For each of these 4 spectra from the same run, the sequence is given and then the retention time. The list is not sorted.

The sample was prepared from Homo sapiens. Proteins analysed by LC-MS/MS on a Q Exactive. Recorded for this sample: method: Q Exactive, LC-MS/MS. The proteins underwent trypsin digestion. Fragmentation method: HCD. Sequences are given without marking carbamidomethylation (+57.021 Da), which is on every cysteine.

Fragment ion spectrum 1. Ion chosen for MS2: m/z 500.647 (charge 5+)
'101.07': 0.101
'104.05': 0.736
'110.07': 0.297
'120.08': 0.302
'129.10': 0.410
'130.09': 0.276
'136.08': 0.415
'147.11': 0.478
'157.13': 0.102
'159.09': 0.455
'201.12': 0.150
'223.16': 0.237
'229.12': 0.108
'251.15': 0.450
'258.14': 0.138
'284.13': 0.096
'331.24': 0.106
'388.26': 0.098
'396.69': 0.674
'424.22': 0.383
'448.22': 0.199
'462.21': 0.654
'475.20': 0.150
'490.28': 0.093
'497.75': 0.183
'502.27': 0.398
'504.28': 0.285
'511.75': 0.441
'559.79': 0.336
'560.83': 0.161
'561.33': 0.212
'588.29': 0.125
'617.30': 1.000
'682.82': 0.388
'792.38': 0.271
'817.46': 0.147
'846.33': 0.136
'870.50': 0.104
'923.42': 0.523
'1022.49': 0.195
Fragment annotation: y1 +K at 147.11, y3 +IQ at 388.26, y7 at 817.46, y8^2 +W at 502.27, y9^2 +D at 559.79, y10^2 +N[+0.9840] at 617.30, y11^2 +M at 682.82, b4 at 475.20, b5 +I at 588.29, b7 +FG at 792.38, b7^2 at 396.69, b8 +M at 923.42, b8^2 at 462.21, b9 +V at 1022.49, b9^2 at 511.75, y1-18 at 129.10, y1-17 at 130.09, y2-17 at 258.14, int. DI-28 at 201.12, int. HI-28 at 223.16, int. DI at 229.12, int. HI at 251.15, imm(Q) at 101.07, imm(M) at 104.05, imm(H) at 110.07, imm(F) at 120.08, imm(W) at 159.09
Possible identities:
* AHEHIFGMVLMN[+0.9840]DWSARDIQK, probability 0.99
Recorded at 138.7 min

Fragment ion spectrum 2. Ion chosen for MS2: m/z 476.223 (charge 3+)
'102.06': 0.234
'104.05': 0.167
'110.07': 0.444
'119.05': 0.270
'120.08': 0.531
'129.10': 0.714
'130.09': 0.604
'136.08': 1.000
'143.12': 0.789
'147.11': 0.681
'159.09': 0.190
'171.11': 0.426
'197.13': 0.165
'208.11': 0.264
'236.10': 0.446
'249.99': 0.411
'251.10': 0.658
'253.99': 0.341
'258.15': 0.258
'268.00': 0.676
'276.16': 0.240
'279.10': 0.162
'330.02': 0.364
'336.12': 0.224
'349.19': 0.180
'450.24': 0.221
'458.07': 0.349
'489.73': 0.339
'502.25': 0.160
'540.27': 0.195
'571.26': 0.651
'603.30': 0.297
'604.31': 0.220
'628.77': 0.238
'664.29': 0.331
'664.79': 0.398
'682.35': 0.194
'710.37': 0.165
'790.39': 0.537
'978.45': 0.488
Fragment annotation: y1 +K at 147.11, y5 at 604.31, y6 +W at 790.39, y8 +GM at 978.45, y8^2 at 489.73, y9^2 +Y at 571.26, y10^2 +D at 628.77, y11^2 +A at 664.29, b2 +VA at 171.11, y1-18 at 129.10, y1-17 at 130.09, a2 at 143.12, a3 at 258.15, int. DY-28 at 251.10, int. DY at 279.10, int. DYG at 336.12, imm(E) at 102.06, imm(M) at 104.05, imm(Y) at 136.08, imm(W) at 159.09, y11^2 iso1 at 664.79
Possible identities:
* VADYGMWERGDK, probability 0.99
Recorded at 76.2 min

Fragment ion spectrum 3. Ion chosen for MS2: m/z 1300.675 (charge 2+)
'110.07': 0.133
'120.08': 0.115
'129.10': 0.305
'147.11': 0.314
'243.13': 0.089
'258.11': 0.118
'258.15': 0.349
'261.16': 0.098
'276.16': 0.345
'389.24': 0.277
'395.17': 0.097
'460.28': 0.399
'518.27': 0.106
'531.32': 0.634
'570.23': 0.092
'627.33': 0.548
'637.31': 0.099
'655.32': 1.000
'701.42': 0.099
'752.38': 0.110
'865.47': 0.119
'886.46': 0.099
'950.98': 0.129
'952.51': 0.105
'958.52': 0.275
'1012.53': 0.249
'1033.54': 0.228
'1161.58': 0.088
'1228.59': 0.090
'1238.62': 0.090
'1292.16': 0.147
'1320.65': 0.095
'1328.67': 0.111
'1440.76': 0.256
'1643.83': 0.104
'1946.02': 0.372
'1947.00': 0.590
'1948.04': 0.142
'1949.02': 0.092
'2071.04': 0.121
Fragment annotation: y1 +K at 147.11, y2 +E at 276.16, y3 +I at 389.24, y4 +A at 460.28, y5 +A at 531.32, y7 +AV at 701.42, y9 +QE at 958.52, y18 at 1946.02, b2 +LF at 261.16, b4 +QE at 518.27, b5 +H at 655.32, b6 +P at 752.38, b7 +I at 865.47, b8 +F at 1012.53, b10 +SE at 1228.59, b12 +VI at 1440.76, y1-18 at 129.10, y2-18 at 258.15, y19-17^2 at 1033.54, y21-18^2 at 1161.58, b5-18 at 637.31, a5 at 627.33, parent-17^2 at 1292.16, int. IE at 243.13, int. QE at 258.11, int. QEH at 395.17, imm(H) at 110.07, imm(F) at 120.08
Possible identities:
* LFQEHPIFSEVISDQEAVAAIEK, probability 0.99
Recorded at 178.7 min

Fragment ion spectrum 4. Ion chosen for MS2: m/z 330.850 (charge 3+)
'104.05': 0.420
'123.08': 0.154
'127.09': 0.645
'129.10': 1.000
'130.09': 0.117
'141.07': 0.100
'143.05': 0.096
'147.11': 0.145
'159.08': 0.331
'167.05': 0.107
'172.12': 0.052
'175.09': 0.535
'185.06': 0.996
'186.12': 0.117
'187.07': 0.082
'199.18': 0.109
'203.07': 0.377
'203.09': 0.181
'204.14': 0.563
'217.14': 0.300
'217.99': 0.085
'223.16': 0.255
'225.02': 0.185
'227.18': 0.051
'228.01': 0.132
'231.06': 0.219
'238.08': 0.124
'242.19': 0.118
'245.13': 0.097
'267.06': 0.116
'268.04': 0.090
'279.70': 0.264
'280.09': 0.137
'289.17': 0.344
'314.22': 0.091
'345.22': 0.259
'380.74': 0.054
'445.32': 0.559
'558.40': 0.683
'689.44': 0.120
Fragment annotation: y1 +K at 147.11, y2 +G at 204.14, y4 +LK at 445.32, y4^2 at 223.16, y5 +L at 558.40, y5^2 at 279.70, y6 +M at 689.44, y6^2 at 345.22, y7^2 +A at 380.74, b2 +DD at 231.06, y1-18 at 129.10, y1-17 at 130.09, y2-18 at 186.12, y3-18 at 314.22, a2 at 203.07, imm(M) at 104.05
Possible identities:
* DDAMLLKGK, probability 0.99
Recorded at 53.7 min